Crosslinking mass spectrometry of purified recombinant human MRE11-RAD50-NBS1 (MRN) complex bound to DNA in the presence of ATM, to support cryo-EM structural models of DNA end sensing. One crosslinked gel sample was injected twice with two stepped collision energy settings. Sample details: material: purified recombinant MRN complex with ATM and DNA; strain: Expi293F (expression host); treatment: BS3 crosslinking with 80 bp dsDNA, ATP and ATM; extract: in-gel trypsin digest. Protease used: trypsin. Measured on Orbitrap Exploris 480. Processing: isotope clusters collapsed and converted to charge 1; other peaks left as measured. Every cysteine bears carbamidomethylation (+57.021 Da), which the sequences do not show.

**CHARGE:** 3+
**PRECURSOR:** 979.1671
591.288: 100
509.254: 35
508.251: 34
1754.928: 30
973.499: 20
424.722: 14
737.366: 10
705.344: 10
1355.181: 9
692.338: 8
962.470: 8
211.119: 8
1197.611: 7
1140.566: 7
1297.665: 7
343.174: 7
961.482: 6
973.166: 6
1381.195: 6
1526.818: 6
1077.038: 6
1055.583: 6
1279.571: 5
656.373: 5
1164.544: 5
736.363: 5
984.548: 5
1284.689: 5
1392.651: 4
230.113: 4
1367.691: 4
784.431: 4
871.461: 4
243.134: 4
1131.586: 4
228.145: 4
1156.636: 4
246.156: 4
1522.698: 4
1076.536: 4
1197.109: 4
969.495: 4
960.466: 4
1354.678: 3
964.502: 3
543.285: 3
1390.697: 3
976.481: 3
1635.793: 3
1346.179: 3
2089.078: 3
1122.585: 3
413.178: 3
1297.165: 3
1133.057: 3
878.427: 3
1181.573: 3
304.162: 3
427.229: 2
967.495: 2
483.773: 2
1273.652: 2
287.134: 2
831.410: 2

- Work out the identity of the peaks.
  y2 = 304.162, y6 = 692.338, y7(2+) = 424.722, y10 = 1181.573, y10(2+) = 591.288, y12(2+) = 705.344, y17(2+) = 976.481, y19(2+) = 1076.536, y20(2+) = 1140.566, y21(2+) = 1197.109, y23(2+) = 1297.165, y24(2+) = 1354.678, b2 = 228.145, b3 = 343.174, b5 = 543.285, b6 = 656.373, b7 = 784.431, b8 = 871.461, b9 = 984.548, b10 = 1055.583, b11 = 1156.636, b12 = 1284.689, b14 = 1526.818, b16 = 1754.928, b20(2+) = 1122.585, b25(2+) = 1381.195, y2-NH3 = 287.134, y7-NH3 = 831.410, y10-NH3 = 1164.544, y11-NH3 = 1279.571, y12-NH3 = 1392.651, y24-NH3(2+) = 1346.179, b2-NH3 = 211.119, b4-NH3 = 413.178, b8-H2O(2+) = 427.229, b9-H2O(2+) = 483.773, parent-H2O(3+) = 973.166, parent-NH3(3+) = 973.499, int TQ = 230.113, int LE = 243.134, y19(2+) 13C = 1077.038, y21(2+) 13C = 1197.611, y23(2+) 13C = 1297.665, y24(2+) 13C = 1355.181

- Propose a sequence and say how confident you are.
  ARDSLIQSLATQLELDGFERGPFSER [confident]

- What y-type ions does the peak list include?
  y2, y6, y7, y10, y12, y17, y19, y20, y21, y23 and y24.

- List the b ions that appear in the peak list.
  b2, b3, b5, b6, b7, b8, b9, b10, b11, b12, b14, b16, b20 and b25.

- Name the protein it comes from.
  DNA repair protein RAD50 (RAD50, Q92878), residues 366 to 391.